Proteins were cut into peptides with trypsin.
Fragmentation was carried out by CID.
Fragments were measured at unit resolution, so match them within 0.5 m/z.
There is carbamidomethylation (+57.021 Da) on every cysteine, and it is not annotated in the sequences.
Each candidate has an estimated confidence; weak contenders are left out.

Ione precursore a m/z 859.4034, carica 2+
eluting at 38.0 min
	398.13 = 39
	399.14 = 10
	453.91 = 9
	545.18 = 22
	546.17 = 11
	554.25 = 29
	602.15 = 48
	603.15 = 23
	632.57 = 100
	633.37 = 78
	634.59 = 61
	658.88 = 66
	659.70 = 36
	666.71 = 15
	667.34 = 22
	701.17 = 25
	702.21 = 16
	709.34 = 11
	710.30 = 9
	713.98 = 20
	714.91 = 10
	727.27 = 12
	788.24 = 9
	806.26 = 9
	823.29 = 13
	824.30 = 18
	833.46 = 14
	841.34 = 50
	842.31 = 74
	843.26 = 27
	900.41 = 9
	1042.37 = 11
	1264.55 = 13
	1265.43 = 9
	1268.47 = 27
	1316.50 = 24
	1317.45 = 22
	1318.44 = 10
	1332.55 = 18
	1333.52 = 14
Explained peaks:
545.18	y5
788.24	y7
1316.50	y12
658.88	y12++
Hits:
#1 LCQPPCSSDQSGLLR - 90%
Mods: only the fixed ones
Elemental formula: C69H116N22O25S2
Calculated monoisotopic mass: 1716.7923 Da
Bond coverage: 3 of 14
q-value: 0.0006